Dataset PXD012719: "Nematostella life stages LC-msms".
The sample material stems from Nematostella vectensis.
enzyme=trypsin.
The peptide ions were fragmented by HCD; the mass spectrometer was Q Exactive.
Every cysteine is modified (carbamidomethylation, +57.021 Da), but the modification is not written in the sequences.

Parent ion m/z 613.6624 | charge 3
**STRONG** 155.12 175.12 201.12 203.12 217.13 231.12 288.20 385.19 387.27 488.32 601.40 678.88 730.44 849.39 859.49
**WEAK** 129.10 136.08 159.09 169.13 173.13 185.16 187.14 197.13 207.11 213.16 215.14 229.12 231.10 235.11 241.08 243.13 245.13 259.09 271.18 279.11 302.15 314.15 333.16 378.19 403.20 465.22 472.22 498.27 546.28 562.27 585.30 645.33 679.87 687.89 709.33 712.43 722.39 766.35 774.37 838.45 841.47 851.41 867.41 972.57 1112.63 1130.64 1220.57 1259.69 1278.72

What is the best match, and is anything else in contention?
VMFSPFGTIEELTVLR, probability 0.99

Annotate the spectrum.
175.12: y1 +R, 288.20: y2 +L, 387.27: y3 +V, 488.32: y4 +T, 601.40: y5 +L, 730.44: y6 +E, 859.49: y7 +E, 972.57: y8 +I, 1130.64: y10 +GT, 687.89: y12(2+) +PF, 231.12: b2 +VM, 378.19: b3 +F, 465.22: b4 +S, 562.27: b5 +P, 709.33: b6 +F, 766.35: b7 +G, 867.41: b8 +T, 271.18: y2-NH3, 712.43: y6-H2O, 841.47: y7-H2O, 1112.63: y10-H2O, 1259.69: y11-H2O, 678.88: y12-H2O(2+), 722.39: y13-H2O(2+), 849.39: b8-H2O, 1220.57: b11-H2O, 203.12: a2, 173.13: internal-TV-CO, 185.16: internal-VL-CO, 187.14: internal-TI-CO, 197.13: internal-TI-H2O, 201.12: internal-TV, 207.11: internal-FS-CO, 213.16: internal-VL, 215.14: internal-TI, 217.13: internal-PF-CO, 231.10: internal-EE-CO, 235.11: internal-FS, 241.08: internal-EE-H2O, 243.13: internal-IE, 245.13: internal-PF, 259.09: internal-EE, 279.11: internal-MF, 302.15: internal-PFG, 403.20: internal-PFGT

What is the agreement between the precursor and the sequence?
From the calculated m/z, 613.6622, an error of +0.3 ppm follows.